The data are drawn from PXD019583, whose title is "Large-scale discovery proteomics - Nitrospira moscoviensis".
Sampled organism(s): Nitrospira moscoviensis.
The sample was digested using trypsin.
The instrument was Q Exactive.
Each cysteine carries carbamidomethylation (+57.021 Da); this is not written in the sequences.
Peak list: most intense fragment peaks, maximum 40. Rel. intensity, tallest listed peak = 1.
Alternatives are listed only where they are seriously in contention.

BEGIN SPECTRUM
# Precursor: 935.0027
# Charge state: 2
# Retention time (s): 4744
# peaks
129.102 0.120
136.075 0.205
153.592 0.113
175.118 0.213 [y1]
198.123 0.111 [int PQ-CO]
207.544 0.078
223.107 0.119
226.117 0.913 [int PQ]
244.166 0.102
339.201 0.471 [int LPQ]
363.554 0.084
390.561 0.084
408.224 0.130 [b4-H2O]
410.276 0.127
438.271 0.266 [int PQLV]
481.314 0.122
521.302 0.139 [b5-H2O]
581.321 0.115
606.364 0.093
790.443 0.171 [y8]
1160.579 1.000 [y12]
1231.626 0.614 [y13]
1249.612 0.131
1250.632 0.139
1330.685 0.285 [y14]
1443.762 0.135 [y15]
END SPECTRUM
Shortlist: {"SLPQLVAPGTDILSGSASR": "90%"}
PTMs: none | Elemental formula: C80H137N23O28 | Calculated monoisotopic mass: 1868.0003 Da | Mass error: -5.1 ppm | Share of listed intensity explained: 73% | Backbone bonds with an ion: 6 of 18 | Organism: Nitrospira moscoviensis | Order not shown by the fragments: S1-Q4, P8-D11, I12-S18